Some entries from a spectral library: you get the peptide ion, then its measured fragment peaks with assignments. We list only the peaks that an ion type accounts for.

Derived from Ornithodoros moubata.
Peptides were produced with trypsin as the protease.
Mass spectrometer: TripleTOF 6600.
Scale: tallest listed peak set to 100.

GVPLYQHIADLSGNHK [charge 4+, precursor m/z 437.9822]
110.071/28.1 = immonium H
129.102/100.0 = a2
136.074/9.0 = immonium Y
147.112/3.5 = y1
157.098/26.4 = b2
183.149/27.8 = int PL-CO
211.143/18.7 = int PL
249.159/5.7 = int LY-CO
266.159/4.6 = y2-H2O
277.153/3.3 = int LY
284.171/9.6 = y2
292.130/4.8 = int YQ
300.155/2.7 = int IAD
381.186/3.2 = y3-NH3
396.165/3.5 = int SGNH
398.213/2.7 = y3
455.235/22.9 = y4
461.572/3.5 = y12+++
524.254/2.7 = y5-H2O
525.242/7.1 = y5-NH3
542.268/58.9 = y5
595.328/4.4 = b11-H2O++
638.322/2.7 = y6-NH3
639.322/51.1 = b12-NH3++
655.353/5.7 = y6
739.880/2.2 = y13-NH3++
752.374/7.0 = y7-H2O
752.410/5.5 = int PLYQHI
770.376/26.3 = y7
796.912/11.0 = y14++
823.410/6.6 = y8-H2O
824.388/17.5 = y8-NH3
841.419/55.7 = y8
937.484/4.0 = y9-NH3
954.496/10.1 = y9
1074.536/1.8 = y10-NH3
1091.557/6.2 = y10
1201.604/2.7 = y11-H2O
1382.680/16.1 = y12
1495.759/15.8 = y13
1592.809/9.9 = y14
Confidence: 0.99

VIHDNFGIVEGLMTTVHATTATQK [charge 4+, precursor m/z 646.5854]
102.056/10.1 = immonium E
110.069/12.6 = immonium H
120.081/24.8 = immonium F
129.102/22.9 = y1-H2O
147.111/7.7 = y1
185.166/11.6 = a2
300.155/11.4 = int EGL
355.167/7.6 = b6-NH3++
548.298/11.4 = y5
579.281/8.8 = b5
579.812/6.4 = y11++
649.341/22.6 = y6
701.865/8.8 = y13++
720.393/16.7 = y7
755.380/12.7 = b14-NH3++
766.361/15.2 = b7-NH3
783.381/100.0 = b7
857.450/38.2 = y8
868.466/11.4 = a8
896.463/72.3 = b8
995.536/17.4 = b9
1158.608/12.7 = y11
1289.645/11.5 = y12
1459.747/19.1 = y14
1588.805/15.6 = y15
Confidence: 0.99

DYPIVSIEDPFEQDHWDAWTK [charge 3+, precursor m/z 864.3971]
120.082/11.0 = immonium F
129.103/5.2 = y1-H2O
136.077/12.2 = immonium Y
147.113/11.4 = y1
173.129/14.1 = int SI-CO
183.149/100.0 = int PI-CO
187.106/7.4 = int VS
201.123/9.1 = int SI
211.145/97.0 = int PI
248.161/27.6 = y2
251.103/63.0 = a2
279.100/26.3 = b2
310.212/49.2 = int PIV
330.164/10.4 = int SIE
374.169/6.0 = int PFE
376.152/60.3 = b3
397.246/22.6 = int PIVS
434.238/12.5 = y3
445.194/22.8 = int SIED
461.240/9.0 = a4
472.228/4.5 = y7++
489.232/20.1 = b4
505.278/29.5 = y4
560.309/8.4 = a5
588.307/15.5 = b5
620.305/12.3 = y5
639.373/6.7 = int PIVSIE
657.324/8.2 = b6-H2O
806.387/26.9 = y6
943.442/20.2 = y7
993.938/2.7 = y16-NH3++
1042.981/6.7 = y17-H2O++
1058.463/20.0 = y8
1169.509/3.0 = y9-NH3
1186.522/22.9 = y9
1297.578/4.4 = y10-H2O
1315.571/22.4 = y10
1462.643/13.4 = y11
1559.684/84.0 = y12
1674.707/37.0 = y13
1785.757/16.2 = y14-H2O
1803.756/52.5 = y14
1916.847/20.0 = y15
1985.851/16.7 = y16-H2O
2003.874/75.9 = y16
2102.943/69.3 = y17
2216.042/14.6 = y18
2313.093/11.9 = y19
Confidence: 0.99